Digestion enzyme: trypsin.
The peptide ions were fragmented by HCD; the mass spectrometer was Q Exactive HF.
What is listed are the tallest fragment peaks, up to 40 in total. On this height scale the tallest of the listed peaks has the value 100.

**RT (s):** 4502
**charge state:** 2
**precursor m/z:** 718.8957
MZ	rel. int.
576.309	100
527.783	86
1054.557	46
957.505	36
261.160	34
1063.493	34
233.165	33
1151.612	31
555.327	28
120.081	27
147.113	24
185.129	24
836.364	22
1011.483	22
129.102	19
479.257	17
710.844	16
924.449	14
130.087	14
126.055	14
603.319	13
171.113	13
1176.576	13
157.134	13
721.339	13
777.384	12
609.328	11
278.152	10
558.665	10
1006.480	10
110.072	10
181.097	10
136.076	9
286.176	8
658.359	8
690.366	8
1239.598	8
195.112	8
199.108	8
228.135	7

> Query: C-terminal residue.
Lysine (K)

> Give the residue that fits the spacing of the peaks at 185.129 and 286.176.
The spacing of 101.047 matches threonine (T), whose residue mass is 101.048.

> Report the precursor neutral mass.
It is 1435.777 Da, since (m/z − 1.00728) × 2 gives that value.

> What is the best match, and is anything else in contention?
ALTPPPTTPEWVK
Estimated probability: 0.99

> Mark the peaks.
147.113 [y1], 658.359 [y5], 957.505 [y8], 479.257 [y8++], 1054.557 [y9], 527.783 [y9++], 1151.612 [y10], 576.309 [y10++], 185.129 [b2], 286.176 [b3], 129.102 [y1-H2O], 130.087 [y1-NH3], 157.134 [a2], 171.113 [TP-CO internal], 181.097 [TP-H2O internal], 195.112 [PP internal], 199.108 [TP internal]

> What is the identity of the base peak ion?
The peak at m/z 576.309 comes from y10++, that is, the last 10 residues (PPPTTPEWVK), charge 2+.

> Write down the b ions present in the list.
b2 and b3.

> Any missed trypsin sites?
None were missed.

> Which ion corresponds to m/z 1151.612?
The signal at m/z 1151.612 is annotated y10: the last 10 residues (PPPTTPEWVK), charge 1+.